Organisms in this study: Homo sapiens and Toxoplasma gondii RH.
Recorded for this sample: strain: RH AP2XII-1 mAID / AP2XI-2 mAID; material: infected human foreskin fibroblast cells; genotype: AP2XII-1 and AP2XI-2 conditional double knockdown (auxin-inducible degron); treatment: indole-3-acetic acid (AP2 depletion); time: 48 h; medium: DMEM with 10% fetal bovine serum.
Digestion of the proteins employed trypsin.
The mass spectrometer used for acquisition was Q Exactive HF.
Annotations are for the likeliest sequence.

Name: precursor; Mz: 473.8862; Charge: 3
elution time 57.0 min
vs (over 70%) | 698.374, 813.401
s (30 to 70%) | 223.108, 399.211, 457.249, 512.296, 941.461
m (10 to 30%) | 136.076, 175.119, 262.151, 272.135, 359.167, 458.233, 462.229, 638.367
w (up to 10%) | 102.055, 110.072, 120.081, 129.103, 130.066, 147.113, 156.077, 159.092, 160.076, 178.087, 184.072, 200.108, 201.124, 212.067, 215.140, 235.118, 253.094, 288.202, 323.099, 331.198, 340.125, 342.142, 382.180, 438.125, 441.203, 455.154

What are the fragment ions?
imm H = 110.072 | imm Y = 136.076 | imm W = 159.092 | y1 = 175.119 | y3^2+ = 200.108 | a2 = 223.108 | y2 = 262.151 | y3-NH3 = 382.180 | y3 = 399.211 | y7-H2O^2+ = 462.229 | y4 = 512.296 | y5 = 698.374 | y6 = 813.401 | y7 = 941.461

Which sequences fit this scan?
SYNNQDWLHSR (confident, 99%)

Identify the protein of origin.
Lysine decarboxylase domain-containing protein (BN1205_060750, B9Q6L3, Toxoplasma gondii), residues 56 to 66.